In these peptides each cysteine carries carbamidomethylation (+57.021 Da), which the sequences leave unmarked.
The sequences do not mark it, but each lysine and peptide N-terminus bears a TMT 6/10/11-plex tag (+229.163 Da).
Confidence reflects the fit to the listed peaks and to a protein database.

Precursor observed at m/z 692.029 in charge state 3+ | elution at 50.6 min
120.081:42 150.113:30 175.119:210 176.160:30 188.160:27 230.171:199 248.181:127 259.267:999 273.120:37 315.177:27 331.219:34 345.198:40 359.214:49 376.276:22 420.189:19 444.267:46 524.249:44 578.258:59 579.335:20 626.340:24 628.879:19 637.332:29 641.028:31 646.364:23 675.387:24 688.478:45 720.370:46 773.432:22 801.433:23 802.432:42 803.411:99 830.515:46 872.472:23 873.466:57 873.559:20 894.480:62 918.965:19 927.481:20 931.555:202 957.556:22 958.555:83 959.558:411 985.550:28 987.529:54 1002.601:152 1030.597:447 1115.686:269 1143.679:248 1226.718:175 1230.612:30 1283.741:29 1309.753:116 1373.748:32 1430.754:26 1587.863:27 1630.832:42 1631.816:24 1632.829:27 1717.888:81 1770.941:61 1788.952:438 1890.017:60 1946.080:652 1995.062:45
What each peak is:
  120.081 F immonium
  175.119 y1
  230.171 cleaved tag
  273.120 y2-NH3
  331.219 a1
  359.214 b1
  420.189 y3-NH3
  524.249 y4
  637.332 y5
  688.478 a2
  720.370 y6-CH4SO
  830.515 b4
  959.558 b5
  1002.601 a6
  1030.597 b6
  1115.686 a7
  1143.679 b7
  1226.718 b8-CH4SO
  1373.748 b9-CH4SO
Putative peptide: EKGGEAIM[Oxidation]M[Oxidation]LSFDR (almost certain)
Calculated mass: 2073.0640 Da
Share of listed intensity explained: 39%
Backbone bonds with an ion: 8 of 13
Protein: D-3-phosphoglycerate dehydrogenase (serA, P35136)
Organism: Bacillus subtilis
Observed mass: 2073.065 Da
Order taken from the database: K2-G4, S11-D13

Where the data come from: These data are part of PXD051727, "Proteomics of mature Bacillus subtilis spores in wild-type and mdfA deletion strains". The specimen is from Bacillus subtilis PY79. Conditions of this sample: strain: PY79; material: mature spores; extract: high pH reversed-phase peptide fraction; fraction: 4. For digestion, trypsin was used. Source instrument: Orbitrap Fusion.